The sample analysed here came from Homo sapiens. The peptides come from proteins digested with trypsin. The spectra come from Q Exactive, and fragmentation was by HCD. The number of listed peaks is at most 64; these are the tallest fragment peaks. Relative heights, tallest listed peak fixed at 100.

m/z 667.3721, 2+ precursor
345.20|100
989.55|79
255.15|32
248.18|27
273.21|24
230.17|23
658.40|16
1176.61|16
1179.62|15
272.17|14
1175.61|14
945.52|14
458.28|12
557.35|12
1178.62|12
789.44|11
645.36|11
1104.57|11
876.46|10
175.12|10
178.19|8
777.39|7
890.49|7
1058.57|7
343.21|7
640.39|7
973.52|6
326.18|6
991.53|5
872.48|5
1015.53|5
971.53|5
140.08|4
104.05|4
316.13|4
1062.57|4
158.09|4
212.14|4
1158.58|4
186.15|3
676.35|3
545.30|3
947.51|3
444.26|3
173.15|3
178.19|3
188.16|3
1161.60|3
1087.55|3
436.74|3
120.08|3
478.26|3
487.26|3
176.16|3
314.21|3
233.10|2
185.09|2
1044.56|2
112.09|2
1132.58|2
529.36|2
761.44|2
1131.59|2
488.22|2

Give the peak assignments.
104.05 is Imm-M, 112.09 is Imm-R-NH3, 158.09 is y1-NH3+, 175.12 is y1+, 230.17 is cleaved tag, 233.10 is int TM, 255.15 is y2-NH3+, 272.17 is y2+, 314.21 is int LVT, 326.18 is y3-NH3+, 343.21 is y3+, 345.20 is b1+, 444.26 is y4+, 458.28 is b2+, 529.36 is a3+, 545.30 is y5+, 557.35 is b3+, 640.39 is b4-H2O+, 658.40 is b4+, 676.35 is y6+, 761.44 is a5+, 777.39 is y7+, 789.44 is b5+, 872.48 is b6-H2O+, 876.46 is y8+, 890.49 is b6+, 971.53 is y9-H2O+, 973.52 is b7-H2O+, 989.55 is y9+, 991.53 is b7+, 1044.56 is b8-H2O+, 1062.57 is b8+

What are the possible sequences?
1) [TMT6plex]-N[Deamidated]LVTMTTAPR: 99%

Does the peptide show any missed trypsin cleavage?
The peptide contains none.